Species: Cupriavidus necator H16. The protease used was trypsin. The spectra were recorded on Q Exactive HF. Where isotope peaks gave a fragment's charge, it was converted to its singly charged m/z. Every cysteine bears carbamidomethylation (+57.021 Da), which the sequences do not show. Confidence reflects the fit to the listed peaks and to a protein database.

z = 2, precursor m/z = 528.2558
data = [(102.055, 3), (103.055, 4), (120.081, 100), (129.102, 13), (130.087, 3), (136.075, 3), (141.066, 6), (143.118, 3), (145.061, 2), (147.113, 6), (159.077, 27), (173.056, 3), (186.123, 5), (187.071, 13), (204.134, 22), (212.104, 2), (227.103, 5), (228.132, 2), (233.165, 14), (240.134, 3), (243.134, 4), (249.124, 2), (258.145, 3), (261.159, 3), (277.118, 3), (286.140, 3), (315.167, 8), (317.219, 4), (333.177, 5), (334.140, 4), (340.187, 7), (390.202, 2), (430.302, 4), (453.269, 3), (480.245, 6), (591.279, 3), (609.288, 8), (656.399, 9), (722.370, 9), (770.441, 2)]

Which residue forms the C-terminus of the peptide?
Lysine, i.e. K.

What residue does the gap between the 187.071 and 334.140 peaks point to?
The gap equals 147.069 and corresponds to phenylalanine (F), which has a residue mass of 147.068.

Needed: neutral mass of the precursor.
1054.497 Da, where the mass equals 2 times (m/z − 1.00728).

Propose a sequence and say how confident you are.
DAFIEFEGK
How sure: 99%

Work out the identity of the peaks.
imm. E 102.055 | imm. F 120.081 | y1-18 129.102 | y1-17 130.087 | y1 147.113 | a2 159.077 | y2-18 186.123 | b2 187.071 | y2 204.134 | int FI-28 233.165 | int IE 243.134 | int EF-28 249.124 | int FI 261.159 | int EF 277.118 | y3-18 315.167 | y3 333.177 | b3 334.140 | int FIE 390.202 | y4 480.245 | y5-18 591.279 | y5 609.288 | y6 722.370

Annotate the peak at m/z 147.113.
The annotation at m/z 147.113 is y1, which stands for the last residue (K), charge 1+.

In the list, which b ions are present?
b2 and b3.

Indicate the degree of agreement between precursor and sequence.
Calculation gives m/z 528.2558, hence an error of -0.1 ppm.